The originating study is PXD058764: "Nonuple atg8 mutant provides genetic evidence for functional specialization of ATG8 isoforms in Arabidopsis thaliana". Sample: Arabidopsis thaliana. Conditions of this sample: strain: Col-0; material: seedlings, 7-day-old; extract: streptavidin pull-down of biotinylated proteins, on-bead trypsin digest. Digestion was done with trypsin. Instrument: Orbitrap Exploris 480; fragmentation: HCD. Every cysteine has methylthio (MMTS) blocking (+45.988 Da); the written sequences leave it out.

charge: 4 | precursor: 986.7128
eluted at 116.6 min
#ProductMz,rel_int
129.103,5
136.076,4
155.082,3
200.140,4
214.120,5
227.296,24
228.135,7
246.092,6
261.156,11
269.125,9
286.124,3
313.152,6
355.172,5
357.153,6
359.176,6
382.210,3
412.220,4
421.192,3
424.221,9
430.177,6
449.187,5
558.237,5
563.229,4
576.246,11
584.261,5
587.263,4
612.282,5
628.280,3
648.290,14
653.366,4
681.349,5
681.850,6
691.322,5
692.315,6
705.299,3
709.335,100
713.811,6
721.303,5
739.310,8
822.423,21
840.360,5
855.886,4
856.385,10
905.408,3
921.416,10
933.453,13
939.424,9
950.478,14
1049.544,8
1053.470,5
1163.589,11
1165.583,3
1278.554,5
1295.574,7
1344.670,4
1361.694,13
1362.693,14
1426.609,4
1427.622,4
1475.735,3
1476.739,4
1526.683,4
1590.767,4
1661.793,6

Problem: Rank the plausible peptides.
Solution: MGGTTQYTVNNQMVNATLMNIADNPTNVQLPGMYNK, probability 0.99

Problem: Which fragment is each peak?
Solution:
- 129.103: y1-H2O
- 136.076: imm. Y
- 155.082: internal PG
- 200.140: internal NI-CO
- 214.120: internal VN
- 228.135: internal NI
- 246.092: b3
- 261.156: y2
- 286.124: internal PGM
- 313.152: internal NPT
- 355.172: y6²⁺
- 357.153: internal NNQ
- 359.176: internal QMV
- 412.220: internal PTNV
- 424.221: y3
- 430.177: b5-H2O
- 449.187: internal PGMY
- 558.237: b6-H2O
- 563.229: internal PGMYN
- 576.246: b6
- 612.282: y5
- 653.366: internal PTNVQL
- 681.349: y12²⁺
- 681.850: y12²⁺ iso1
- 692.315: y6-NH3
- 709.335: y6
- 721.303: b7-H2O
- 739.310: b7
- 822.423: y7
- 840.360: b8
- 921.416: b9-H2O
- 933.453: y8-NH3
- 939.424: b9
- 950.478: y8
- 1049.544: y9
- 1053.470: b10
- 1163.589: y10
- 1278.554: b12-NH3
- 1295.574: b12
- 1344.670: y12-NH3
- 1361.694: y12
- 1362.693: y12 iso1
- 1426.609: b13
- 1427.622: b13 iso1
- 1475.735: y13
- 1476.739: y13 iso1
- 1590.767: y14
- 1661.793: y15

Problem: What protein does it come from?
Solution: Ribulose bisphosphate carboxylase/oxygenase activase, chloroplastic (RCA, P10896), residues 237 to 272; it is shared, with other genes numbering 1.

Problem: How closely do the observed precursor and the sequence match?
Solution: The calculated m/z comes out at 986.7166, for an error of -3.8 ppm.